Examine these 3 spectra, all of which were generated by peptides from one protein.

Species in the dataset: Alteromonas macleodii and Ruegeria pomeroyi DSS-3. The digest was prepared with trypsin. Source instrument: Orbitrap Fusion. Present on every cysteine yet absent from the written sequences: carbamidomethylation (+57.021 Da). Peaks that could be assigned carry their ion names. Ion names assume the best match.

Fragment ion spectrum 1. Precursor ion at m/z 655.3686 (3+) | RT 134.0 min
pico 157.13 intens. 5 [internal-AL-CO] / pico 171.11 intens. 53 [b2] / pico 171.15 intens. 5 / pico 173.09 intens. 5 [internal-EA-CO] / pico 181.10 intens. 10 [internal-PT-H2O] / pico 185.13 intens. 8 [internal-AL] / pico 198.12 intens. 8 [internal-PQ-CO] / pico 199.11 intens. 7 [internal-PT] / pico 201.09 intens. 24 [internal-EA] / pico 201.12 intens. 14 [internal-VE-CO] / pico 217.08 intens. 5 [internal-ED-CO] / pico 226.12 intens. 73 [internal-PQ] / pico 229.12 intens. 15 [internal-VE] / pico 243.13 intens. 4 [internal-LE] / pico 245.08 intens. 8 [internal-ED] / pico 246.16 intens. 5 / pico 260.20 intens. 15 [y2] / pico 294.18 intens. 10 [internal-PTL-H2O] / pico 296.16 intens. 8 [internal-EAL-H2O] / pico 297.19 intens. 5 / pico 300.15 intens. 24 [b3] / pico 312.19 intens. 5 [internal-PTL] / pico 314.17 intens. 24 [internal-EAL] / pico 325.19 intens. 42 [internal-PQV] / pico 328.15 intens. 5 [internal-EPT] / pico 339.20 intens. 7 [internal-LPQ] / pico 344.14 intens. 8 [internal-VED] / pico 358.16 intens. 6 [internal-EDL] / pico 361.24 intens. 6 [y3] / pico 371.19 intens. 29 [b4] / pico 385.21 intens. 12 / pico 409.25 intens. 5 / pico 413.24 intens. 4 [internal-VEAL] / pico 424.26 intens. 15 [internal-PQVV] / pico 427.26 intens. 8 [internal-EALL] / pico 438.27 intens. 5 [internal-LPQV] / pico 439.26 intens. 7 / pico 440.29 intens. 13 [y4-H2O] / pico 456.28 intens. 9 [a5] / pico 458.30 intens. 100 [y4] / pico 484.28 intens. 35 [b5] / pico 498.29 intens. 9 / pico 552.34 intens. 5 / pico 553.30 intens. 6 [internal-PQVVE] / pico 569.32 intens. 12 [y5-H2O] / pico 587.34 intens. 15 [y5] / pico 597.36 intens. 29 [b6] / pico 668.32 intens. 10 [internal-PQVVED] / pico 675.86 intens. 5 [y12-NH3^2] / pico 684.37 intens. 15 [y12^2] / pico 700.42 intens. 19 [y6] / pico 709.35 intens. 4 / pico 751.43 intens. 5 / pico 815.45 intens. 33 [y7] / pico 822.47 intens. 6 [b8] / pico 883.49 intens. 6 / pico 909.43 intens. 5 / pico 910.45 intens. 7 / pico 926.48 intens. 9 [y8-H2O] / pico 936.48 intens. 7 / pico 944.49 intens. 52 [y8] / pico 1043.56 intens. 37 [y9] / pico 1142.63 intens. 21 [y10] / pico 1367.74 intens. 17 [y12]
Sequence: AVEALLPQVVEDLEPTLK 0.99

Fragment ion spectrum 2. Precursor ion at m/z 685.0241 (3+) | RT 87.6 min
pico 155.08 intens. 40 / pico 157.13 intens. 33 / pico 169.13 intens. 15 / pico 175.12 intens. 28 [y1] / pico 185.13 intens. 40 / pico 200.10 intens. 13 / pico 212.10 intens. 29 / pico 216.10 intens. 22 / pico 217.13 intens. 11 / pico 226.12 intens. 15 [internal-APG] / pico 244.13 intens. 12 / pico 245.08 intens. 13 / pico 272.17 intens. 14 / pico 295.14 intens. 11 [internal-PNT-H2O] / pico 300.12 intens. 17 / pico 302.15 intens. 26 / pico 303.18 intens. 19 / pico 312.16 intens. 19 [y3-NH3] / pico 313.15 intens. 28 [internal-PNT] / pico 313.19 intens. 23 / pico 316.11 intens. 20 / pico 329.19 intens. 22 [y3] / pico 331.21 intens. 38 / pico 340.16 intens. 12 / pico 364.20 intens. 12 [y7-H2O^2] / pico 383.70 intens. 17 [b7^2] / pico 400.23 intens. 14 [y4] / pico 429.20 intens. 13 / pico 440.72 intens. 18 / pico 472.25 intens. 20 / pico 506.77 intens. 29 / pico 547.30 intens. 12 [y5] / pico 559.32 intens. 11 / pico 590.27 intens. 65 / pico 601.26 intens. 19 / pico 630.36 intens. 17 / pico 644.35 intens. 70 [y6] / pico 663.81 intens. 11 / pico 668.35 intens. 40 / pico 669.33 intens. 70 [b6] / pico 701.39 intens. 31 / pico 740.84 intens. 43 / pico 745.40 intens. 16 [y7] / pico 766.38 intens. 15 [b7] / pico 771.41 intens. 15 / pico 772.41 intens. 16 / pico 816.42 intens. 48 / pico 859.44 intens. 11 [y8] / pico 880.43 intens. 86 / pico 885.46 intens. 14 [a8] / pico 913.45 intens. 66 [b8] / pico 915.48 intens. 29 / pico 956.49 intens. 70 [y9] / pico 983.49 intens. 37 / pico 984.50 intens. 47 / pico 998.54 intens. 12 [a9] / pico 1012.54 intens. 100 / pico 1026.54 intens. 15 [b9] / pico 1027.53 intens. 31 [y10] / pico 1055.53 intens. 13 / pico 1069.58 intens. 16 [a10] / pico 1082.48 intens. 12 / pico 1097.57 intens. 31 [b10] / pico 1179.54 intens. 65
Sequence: RPVSNDPFIAPNTPFAPGR 0.99
Probable co-eluting peptide: LAEDFPGFPSDPDHVEQR, 3+, precursor 685.98. Ions: 185.13 [b2], 303.18 [y2], 429.20 [b4], 668.35 [y5], 880.43 [y7], 1082.48 [y9], 1179.54 [y10]

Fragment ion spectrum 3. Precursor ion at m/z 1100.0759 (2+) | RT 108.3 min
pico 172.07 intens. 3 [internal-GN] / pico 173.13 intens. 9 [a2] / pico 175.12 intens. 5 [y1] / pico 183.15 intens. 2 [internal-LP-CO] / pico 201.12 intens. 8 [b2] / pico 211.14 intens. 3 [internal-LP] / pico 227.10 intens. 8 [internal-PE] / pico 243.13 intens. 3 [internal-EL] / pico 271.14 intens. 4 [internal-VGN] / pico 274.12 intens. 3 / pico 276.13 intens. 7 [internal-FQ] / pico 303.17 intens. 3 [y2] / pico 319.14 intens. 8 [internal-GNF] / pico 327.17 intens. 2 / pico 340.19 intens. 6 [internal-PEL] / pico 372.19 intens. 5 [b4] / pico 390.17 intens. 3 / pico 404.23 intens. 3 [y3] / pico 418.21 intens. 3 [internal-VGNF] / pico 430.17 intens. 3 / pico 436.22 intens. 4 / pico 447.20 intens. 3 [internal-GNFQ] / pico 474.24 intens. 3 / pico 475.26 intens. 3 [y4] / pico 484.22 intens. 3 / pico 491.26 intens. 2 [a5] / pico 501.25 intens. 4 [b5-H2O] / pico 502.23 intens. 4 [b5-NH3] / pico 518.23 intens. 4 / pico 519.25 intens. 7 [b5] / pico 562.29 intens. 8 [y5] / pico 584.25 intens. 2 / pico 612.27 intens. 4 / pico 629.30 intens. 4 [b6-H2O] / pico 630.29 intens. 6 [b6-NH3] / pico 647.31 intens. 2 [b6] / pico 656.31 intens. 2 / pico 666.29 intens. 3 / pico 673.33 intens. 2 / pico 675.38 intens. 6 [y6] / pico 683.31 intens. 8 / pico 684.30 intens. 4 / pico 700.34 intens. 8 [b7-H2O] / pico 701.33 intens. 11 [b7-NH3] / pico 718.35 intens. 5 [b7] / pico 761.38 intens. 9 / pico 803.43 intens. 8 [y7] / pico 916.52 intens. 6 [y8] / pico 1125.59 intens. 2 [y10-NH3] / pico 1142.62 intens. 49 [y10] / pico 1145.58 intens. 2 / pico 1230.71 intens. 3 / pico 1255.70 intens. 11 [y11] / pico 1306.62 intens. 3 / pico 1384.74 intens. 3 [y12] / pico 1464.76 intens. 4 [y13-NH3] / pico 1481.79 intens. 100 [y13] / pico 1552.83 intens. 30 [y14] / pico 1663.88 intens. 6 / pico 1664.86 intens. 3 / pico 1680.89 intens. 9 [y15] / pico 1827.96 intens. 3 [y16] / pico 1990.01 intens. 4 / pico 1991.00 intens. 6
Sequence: TVGNFQAPELPEIQLSATQR 0.99

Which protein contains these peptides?
Cytoskeleton protein RodZ-like C-terminal domain-containing protein (SPO2595, Q5LQ98, Ruegeria pomeroyi).

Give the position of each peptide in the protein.
RPVSNDPFIAPNTPFAPGR (125-143), TVGNFQAPELPEIQLSATQR (247-266), AVEALLPQVVEDLEPTLK (267-284).

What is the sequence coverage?
Covered: 57 of 401 residues = 14%.